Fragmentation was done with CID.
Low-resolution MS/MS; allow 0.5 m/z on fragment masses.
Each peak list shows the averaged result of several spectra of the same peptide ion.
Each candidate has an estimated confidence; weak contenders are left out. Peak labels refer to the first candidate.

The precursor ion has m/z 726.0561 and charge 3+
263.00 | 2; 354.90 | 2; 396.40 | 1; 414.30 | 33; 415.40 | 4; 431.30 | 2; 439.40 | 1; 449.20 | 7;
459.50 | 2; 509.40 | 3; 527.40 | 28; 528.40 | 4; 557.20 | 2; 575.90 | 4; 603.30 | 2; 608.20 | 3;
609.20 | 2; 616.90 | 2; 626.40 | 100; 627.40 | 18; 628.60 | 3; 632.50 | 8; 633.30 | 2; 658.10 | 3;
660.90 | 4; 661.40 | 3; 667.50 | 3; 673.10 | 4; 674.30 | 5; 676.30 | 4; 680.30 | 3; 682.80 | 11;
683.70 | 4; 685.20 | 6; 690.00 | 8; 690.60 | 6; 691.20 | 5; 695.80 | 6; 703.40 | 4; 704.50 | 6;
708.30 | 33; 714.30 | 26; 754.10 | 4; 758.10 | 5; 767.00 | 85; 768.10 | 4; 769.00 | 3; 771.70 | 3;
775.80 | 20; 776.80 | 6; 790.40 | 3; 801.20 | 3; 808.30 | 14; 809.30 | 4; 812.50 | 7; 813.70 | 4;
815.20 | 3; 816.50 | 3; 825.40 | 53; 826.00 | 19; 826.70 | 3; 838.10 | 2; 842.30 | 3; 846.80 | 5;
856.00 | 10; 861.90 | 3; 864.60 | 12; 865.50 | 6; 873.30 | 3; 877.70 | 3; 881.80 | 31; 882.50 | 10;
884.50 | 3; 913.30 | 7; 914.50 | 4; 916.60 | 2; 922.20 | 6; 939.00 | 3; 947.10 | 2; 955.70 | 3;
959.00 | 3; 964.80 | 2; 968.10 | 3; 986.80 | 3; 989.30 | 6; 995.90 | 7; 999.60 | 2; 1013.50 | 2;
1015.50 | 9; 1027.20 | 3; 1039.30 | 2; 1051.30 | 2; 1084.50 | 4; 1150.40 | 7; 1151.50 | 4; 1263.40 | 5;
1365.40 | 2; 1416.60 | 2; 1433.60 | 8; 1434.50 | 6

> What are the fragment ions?
414.30 -> y4, 527.40 -> y5 +L, 626.40 -> y6 +V, 812.50 -> y8 +SV, 864.60 -> y16^2, 449.20 -> b4, 808.30 -> b7 +PYV, 1150.40 -> b10 +NEV, 632.50 -> b11^2 +L, 682.80 -> b12^2 +T, 775.80 -> b14^2 +SV, 825.40 -> b15^2 +V, 881.80 -> b16^2 +L, 1015.50 -> b19^2 +PGL, 1433.60 -> b13-H2O, 767.00 -> b14-H2O^2, 415.40 -> y4 isotope, 528.40 -> y5 isotope, 627.40 -> y6 isotope, 809.30 -> b7 isotope, 1151.50 -> b10 isotope, 1434.50 -> b13-H2O isotope

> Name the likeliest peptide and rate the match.
ADFDPYVNEVLTSVVLPGLK
Conf.: almost certain

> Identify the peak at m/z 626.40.
The ion at m/z 626.40 is y6, corresponding to the last 6 residues (VLPGLK), charge 1+.

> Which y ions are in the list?
y4, y5, y6, y8 and y16.